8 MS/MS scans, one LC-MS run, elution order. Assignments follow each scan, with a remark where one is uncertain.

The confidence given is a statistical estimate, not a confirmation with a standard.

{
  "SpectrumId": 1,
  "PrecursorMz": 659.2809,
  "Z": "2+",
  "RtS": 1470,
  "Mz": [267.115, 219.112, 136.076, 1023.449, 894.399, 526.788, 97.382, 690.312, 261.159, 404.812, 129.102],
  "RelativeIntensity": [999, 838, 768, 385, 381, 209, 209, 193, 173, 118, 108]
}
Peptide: YMEGFSNNNNK
Match confidence: probable, 90%
Also possible: none
Intensity explained: 69% | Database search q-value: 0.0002 | Protein: Serine/threonine-protein kinase KSP1 (KSP1, P38691) | Protein's organism: Saccharomyces cerevisiae
Fragment ions: 261.159 [y_2], 690.312 [y_6], 894.399 [y_8], 1023.449 [y_9], 129.102 [y_1-H2O], 267.115 [a_2], 136.076 [Imm-Y]

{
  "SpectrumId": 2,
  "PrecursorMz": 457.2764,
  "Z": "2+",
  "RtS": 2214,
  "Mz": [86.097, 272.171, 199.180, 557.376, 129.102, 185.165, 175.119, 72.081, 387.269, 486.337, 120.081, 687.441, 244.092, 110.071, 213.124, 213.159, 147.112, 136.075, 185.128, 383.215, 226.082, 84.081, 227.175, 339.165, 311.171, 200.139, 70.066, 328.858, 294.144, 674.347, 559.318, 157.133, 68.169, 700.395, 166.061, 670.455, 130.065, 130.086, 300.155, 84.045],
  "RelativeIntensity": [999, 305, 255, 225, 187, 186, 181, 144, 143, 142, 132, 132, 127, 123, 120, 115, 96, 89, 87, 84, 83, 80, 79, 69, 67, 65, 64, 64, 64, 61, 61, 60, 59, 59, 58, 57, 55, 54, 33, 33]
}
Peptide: ENIAVVIR
Match confidence: secure, 99%
Also possible: none
Intensity explained: 52% | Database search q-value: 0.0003 | Protein: Probable ATP-dependent RNA helicase DHR1 (ECM16, Q04217) | Protein's organism: Saccharomyces cerevisiae
Fragment ions: 175.119 [y_1], 387.269 [y_3], 486.337 [y_4], 557.376 [y_5], 670.455 [y_6], 244.092 [b_2], 226.082 [b_2-H2O], 339.165 [b_3-H2O], 157.133 [int. IA-CO], 185.128 [int. IA], 185.165 [int. VI-CO], 213.159 [int. VI], 72.081 [Imm-V], 84.045 [Imm-E-H2O], 86.097 [Imm-L/I]

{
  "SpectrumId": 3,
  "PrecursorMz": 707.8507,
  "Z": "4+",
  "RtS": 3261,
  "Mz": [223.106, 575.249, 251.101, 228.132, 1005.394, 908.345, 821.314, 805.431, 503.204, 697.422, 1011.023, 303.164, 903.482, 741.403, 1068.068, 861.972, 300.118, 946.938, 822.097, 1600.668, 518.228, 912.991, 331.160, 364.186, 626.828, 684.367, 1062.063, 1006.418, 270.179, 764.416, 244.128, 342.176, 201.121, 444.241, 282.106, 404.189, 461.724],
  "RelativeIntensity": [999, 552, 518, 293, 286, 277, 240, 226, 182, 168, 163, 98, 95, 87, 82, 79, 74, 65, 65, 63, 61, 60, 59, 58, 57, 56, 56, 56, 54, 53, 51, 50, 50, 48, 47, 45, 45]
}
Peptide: KLELNVVSSPYHLEITPSDMGNNDR
Match confidence: probable, 90%
Also possible: none
Intensity explained: 50% | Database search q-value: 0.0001 | Protein: Replication factor C subunit 5 (RFC5, P38251) | Protein's organism: Saccharomyces cerevisiae
Fragment ions: 404.189 [y_3], 518.228 [y_4], 575.249 [y_5], 821.314 [y_7], 908.345 [y_8], 1005.394 [y_9], 503.204 [y_9++], 697.422 [b_6], 684.367 [b_12++], 805.431 [b_14++], 861.972 [b_15++], 1062.063 [b_19++], 903.482 [b_16-H2O++], 228.132 [int. LN], 282.106 [int. PSD-H2O], 300.118 [int. PSD]

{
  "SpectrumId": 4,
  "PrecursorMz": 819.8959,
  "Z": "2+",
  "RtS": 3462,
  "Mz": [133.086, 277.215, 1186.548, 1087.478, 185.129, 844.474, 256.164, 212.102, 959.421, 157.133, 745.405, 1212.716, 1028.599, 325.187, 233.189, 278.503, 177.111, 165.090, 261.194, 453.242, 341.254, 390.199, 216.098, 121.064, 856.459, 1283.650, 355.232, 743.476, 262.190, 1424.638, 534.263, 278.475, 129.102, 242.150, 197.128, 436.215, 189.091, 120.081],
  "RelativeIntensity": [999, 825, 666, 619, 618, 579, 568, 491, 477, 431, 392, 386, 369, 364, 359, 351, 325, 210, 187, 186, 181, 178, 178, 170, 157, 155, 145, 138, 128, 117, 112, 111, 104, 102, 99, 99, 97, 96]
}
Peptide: GAPNIVQYFDSNASR
Match confidence: probable, 90%
Also possible: none
Intensity explained: 19% | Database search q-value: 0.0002 | Protein: Serine/threonine-protein kinase AKL1 (AKL1, P38080) | Protein's organism: Saccharomyces cerevisiae
Fragment ions: 534.263 [y_5], 959.421 [y_8], 1087.478 [y_9], 1186.548 [y_10], 453.242 [b_5], 436.215 [b_5-NH3], 120.081 [Imm-F]

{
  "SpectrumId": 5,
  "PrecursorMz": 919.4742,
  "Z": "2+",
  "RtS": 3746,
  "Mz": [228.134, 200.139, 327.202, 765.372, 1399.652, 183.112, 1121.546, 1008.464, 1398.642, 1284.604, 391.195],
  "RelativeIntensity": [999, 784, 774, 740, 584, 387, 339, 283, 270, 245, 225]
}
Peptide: QVVINYLENPESAFSK
Match confidence: probable, 90%
Also possible: none
Intensity explained: 83% | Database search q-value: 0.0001 | Protein: Homeostatic regulator of DAG (CRM2, Q12275) | Protein's organism: Saccharomyces cerevisiae
Fragment ions: 765.372 [y_7], 1008.464 [y_9], 1121.546 [y_10], 1284.604 [y_11], 1398.642 [y_12], 228.134 [b_2], 327.202 [b_3], 200.139 [a_2], 391.195 [int. INY]

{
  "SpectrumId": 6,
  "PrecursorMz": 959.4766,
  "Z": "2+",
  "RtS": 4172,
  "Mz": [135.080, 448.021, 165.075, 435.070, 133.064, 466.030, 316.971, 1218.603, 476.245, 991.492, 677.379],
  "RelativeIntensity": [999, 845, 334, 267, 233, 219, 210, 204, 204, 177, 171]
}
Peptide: WTQGINNLSEIWDVSR
Match confidence: uncertain, 60%
Also possible: none
Fragment ions: 476.245 [y_4], 991.492 [y_8], 1218.603 [y_10]

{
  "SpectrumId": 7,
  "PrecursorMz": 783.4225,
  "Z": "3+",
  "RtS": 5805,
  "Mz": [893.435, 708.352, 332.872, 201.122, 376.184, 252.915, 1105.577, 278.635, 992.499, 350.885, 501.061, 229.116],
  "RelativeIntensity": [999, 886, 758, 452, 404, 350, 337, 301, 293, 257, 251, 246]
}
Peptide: DIFAGTIGGIAQVLVGQPFDTTK
Match confidence: probable, 90%
Also possible: none
Intensity explained: 65% | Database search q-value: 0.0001 | Protein: Carrier protein YMC2, mitochondrial (YMC2, P38087) | Protein's organism: Saccharomyces cerevisiae
Fragment ions: 708.352 [y_6], 893.435 [y_8], 992.499 [y_9], 1105.577 [y_10], 229.116 [b_2], 376.184 [b_3], 201.122 [a_2]

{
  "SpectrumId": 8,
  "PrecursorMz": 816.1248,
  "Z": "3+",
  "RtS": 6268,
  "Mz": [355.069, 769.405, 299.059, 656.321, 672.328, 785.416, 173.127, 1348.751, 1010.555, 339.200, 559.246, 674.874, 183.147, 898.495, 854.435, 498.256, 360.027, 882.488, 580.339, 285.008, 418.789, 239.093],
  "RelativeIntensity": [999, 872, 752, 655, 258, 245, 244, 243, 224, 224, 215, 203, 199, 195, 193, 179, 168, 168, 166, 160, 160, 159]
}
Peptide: SLPAFNEIILPIQQLLSAYTSK
Match confidence: probable, 90%
Also possible: none
Intensity explained: 56% | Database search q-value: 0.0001 | Protein: Nucleolar complex protein 14 (NOP14, Q99207) | Protein's organism: Saccharomyces cerevisiae
Fragment ions: 498.256 [y_4], 656.321 [y_6], 769.405 [y_7], 882.488 [y_8], 1010.555 [y_9], 1348.751 [y_12], 674.874 [y_12++], 854.435 [b_8-H2O], 173.127 [a_2], 339.200 [int. PIQ], 559.246 [int. PAFNE], 580.339 [int. PIQQL], 672.328 [int. PAFNEI]

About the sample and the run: Derived from Saccharomyces cerevisiae. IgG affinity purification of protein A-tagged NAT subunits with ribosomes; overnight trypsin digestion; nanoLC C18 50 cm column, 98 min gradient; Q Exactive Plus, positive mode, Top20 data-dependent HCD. Sample details: strain: BY4741; material: cells; genotype: ARD1-protein A tagged; treatment: bait Ard1p (NatA); extract: IgG affinity purification of translating ribosomes (sel-TRAP). The protein sample was treated with trypsin for digestion. MS2 fragmentation method: HCD.